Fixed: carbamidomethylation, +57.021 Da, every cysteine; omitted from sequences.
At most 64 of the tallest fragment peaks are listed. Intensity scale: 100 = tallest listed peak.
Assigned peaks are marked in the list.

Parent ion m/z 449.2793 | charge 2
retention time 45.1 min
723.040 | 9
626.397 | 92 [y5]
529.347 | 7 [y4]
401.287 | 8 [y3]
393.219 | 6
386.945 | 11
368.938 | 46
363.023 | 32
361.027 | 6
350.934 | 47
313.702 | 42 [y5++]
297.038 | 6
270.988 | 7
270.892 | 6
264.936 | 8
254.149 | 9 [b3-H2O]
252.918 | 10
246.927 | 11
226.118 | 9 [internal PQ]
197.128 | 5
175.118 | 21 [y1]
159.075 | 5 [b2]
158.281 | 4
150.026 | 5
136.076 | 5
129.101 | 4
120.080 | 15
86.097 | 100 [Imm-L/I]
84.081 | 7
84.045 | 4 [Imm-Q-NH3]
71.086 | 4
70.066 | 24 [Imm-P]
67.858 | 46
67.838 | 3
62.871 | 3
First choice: ASLPQIIR
Chance of being right: 0.99
Modifications: none; Elemental formula: C40H72N12O11; Theoretical neutral mass: 896.5444 Da; Intensity explained: 51%; Cleavages seen: 5 of 7; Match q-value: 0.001; Measured neutral mass: 896.544 Da

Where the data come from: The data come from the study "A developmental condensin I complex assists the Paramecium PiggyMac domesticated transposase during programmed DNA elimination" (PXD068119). Source species: Paramecium tetraurelia. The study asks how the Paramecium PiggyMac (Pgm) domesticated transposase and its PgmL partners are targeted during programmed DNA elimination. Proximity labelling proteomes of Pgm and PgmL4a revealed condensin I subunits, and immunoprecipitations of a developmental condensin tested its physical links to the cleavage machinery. Digestion enzyme: trypsin. The experiment used timsTOF Pro 2 as its mass spectrometer.